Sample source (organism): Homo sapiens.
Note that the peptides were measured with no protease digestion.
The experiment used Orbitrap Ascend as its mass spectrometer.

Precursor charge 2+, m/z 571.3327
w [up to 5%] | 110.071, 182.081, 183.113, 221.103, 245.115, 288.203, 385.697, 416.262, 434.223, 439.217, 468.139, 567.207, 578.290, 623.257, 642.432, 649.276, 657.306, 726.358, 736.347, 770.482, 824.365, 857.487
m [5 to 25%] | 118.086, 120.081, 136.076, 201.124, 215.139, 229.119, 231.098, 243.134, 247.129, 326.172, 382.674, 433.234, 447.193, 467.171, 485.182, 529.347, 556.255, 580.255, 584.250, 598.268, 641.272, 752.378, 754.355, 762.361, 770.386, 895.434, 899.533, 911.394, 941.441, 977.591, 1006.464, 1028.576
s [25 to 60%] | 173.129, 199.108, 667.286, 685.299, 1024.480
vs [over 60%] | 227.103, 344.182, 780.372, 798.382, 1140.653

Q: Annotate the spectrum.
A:
| m/z | ion |
|---|---|
| 288.203 | y2 +RI |
| 416.262 | y3 +Q |
| 529.347 | y4 +L |
| 642.432 | y5 +L |
| 899.533 | y7 +EQ |
| 1028.576 | y8 +E |
| 243.134 | b2 +IE |
| 215.139 | a2 |
| 344.182 | a3 |

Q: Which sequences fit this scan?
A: IEEQLLQRI (secure)
Likely interfering peptide: SLMDHTIPEV/2 at m/z 571.28, with y1 118.086, b2 201.124, y2 247.129, b4 447.193, b5 584.250, b6 685.299, b7 798.382, b8 895.434, y8 941.441, b9 1024.480